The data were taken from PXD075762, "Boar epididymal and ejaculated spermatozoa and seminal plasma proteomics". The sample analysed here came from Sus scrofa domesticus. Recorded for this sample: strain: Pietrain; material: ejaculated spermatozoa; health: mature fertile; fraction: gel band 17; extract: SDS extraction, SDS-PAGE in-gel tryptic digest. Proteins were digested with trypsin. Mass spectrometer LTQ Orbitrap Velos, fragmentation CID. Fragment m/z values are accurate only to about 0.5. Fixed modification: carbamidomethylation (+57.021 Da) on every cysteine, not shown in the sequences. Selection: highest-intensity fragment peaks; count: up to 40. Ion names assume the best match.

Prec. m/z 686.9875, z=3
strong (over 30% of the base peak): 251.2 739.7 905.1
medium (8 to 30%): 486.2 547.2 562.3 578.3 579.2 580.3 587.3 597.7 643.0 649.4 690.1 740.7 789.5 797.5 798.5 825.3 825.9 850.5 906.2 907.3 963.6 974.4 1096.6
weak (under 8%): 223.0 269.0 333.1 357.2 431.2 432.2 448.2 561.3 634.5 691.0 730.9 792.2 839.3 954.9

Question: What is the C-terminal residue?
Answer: Leucine or isoleucine, L/I.

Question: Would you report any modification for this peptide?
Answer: No modification to report.

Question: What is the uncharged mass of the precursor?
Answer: It is 2057.941 Da, since (m/z − 1.00728) × 3 gives that value.

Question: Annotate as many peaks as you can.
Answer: 269.0 y2 +HL | 486.2 y4 +GC | 587.3 y5 +T | 634.5 y10++ | 789.5 y13++ +GRP | 825.3 y14++ +A | 905.1 y15++ +C | 649.4 y16+++ +H | 251.2 b2 +LH | 792.2 b7 | 448.2 b11+++ | 974.4 b9-H2O | 597.7 b15+++ or y15-H2O+++

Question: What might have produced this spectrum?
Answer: LHCAGRPLSYWMTGCHL, very strong, 99%

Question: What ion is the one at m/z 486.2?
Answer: For m/z 486.2, the assignment is y4: the last 4 residues (GCHL), charge 1+.

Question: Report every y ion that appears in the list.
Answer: y2, y4, y5, y10, y13, y14, y15 and y16.